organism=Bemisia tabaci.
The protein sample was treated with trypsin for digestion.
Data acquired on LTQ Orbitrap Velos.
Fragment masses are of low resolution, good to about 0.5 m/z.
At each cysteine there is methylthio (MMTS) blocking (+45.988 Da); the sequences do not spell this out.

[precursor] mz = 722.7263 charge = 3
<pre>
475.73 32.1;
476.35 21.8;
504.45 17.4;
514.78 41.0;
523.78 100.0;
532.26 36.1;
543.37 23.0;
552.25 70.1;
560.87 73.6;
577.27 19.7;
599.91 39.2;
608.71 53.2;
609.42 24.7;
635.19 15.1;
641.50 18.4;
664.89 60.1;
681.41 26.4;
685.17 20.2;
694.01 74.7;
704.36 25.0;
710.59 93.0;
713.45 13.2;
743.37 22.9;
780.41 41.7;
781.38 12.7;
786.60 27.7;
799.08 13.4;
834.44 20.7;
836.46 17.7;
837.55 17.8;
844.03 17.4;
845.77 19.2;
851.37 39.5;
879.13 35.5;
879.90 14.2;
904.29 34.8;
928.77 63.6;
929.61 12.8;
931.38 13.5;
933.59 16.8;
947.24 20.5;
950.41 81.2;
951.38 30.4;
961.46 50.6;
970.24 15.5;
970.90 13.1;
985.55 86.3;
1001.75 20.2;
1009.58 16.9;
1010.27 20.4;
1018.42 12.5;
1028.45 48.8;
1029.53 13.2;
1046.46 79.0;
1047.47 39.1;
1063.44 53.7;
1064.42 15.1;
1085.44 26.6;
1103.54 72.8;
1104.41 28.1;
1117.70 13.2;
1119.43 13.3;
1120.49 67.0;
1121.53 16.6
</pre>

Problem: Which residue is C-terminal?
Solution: The residue is lysine (K).

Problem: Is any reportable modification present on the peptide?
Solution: No reportable modification.

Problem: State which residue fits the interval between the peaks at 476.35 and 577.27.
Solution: That is a gap of 100.92, so it matches threonine (T) (residue mass 101.05).

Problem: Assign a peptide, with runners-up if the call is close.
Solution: ILNPNEVAVLGPDGTVTDTIK
ID confidence: 99%

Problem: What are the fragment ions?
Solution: 476.35 (y4); 523.78 (y10++); 532.26 (b10++); 552.25 (b5 or y11++); 560.87 (b11++); 577.27 (y5); 608.71 (y12++); 609.42 (b12++); 681.41 (b6); 694.01 (y14++); 743.37 (y15++); 780.41 (b7); 781.38 (b7 M+1); 834.44 (y8); 851.37 (b8); 931.38 (y9-H2O); 950.41 (b9); 951.38 (b9 M+1); 970.90 (y19++); 1046.46 (y10); 1047.47 (y10 M+1); 1103.54 (y11); 1104.41 (y11 M+1); 1120.49 (b11); 1121.53 (b11 M+1)

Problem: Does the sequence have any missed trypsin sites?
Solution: Zero missed sites.

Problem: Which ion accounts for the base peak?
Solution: m/z 523.78 is due to y10++, that is, the last 10 residues (PDGTVTDTIK), charge 2+.

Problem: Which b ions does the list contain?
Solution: b6, b7, b8, b9, b10, b11 and b12.

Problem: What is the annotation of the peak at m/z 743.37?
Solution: At m/z 743.37 the ion is y15++, which denotes the last 15 residues (VAVLGPDGTVTDTIK), charge 2+.